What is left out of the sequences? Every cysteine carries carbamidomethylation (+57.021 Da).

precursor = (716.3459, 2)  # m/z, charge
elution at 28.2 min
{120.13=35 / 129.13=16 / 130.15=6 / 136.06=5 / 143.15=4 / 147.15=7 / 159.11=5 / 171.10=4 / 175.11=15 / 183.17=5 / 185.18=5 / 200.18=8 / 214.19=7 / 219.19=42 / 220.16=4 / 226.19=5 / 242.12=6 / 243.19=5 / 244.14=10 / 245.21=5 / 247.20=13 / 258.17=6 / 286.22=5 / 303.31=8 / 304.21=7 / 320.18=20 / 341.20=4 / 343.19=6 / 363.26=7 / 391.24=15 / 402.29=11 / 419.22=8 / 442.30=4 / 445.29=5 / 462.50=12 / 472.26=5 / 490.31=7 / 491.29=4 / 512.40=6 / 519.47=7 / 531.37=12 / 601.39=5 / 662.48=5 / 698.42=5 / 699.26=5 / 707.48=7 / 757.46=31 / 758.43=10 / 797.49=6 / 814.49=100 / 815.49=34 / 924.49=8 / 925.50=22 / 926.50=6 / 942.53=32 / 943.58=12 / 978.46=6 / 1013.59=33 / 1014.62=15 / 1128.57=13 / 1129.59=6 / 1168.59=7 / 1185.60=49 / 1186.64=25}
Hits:
#1 VFGDAQGPEEVQR (prob. 99%)
Formula: C61H94N18O22; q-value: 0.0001; Stretches of unproven order: V1-F2, P8-E9
Peak identities: y1 (175.11), y2 (303.31), y3 (402.29), y4 (531.37), y6 (757.46), y7 (814.49), y8 (942.53), y9 (1013.59), y10 (1128.57), y11 (1185.60), b2 (247.20), b3 (304.21), b4 (419.22), b5 (490.31), b11 (1129.59), y7-NH3 (797.49), y8-H2O (924.49), y8-NH3 (925.50), y11-NH3 (1168.59), b5-H2O (472.26), b6-NH3 (601.39), a2 (219.19), a4 (391.24), precursor-H2O++ (707.48), F immonium (120.13), y6 isotope (758.43), y7 isotope (815.49), y8-NH3 isotope (926.50), y8 isotope (943.58), y9 isotope (1014.62), y11 isotope (1186.64)

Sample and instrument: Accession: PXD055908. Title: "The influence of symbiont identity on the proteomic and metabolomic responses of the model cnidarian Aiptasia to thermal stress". Sample origin: Exaiptasia diaphana. Sample conditions: material: host tissue fraction (symbionts removed). The peptides come from proteins digested with trypsin. Precursors were fragmented using HCD; instrument: Orbitrap Fusion Lumos. Low-resolution MS/MS; allow 0.5 m/z on fragment masses.